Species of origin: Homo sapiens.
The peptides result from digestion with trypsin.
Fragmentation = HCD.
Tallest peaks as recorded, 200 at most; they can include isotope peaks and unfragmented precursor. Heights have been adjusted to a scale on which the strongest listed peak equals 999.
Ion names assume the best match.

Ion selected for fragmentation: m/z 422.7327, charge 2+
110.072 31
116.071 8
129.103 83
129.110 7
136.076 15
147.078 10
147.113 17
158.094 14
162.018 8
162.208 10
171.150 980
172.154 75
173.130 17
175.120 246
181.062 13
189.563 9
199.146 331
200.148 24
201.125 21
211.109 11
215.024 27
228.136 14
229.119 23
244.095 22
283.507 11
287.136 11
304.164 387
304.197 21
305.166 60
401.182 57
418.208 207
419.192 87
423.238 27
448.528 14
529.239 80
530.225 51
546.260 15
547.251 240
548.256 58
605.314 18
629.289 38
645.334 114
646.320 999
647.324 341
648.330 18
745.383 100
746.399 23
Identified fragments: 158.09 y1-NH3, 171.15 a2, 172.15 a2 13C, 175.12 y1, 199.15 b2, 200.15 b2 13C, 228.14 int(VQ), 244.10 int(QN(deam)), 287.14 y2-NH3, 304.16 y2, 305.17 y2 13C, 401.18 y3-H2O, 419.19 y3, 529.24 y4-H2O, 530.23 y4-NH3, 547.25 y4, 548.26 y4 13C, 629.29 y5-NH3, 646.32 y5, 647.32 y5 13C, 648.33 y5 13C2, 745.38 y6
Match: VVVQN(deam)ER, 0.90 or VVVQ(deam)NER, 0.10
Precursor mass error: +6.9 ppm
Share of listed intensity explained: 85%
Bonds covered: 6 of 6
Organism: Homo sapiens
Neutral mass: 843.451 Da
Residues whose order the peaks leave open: none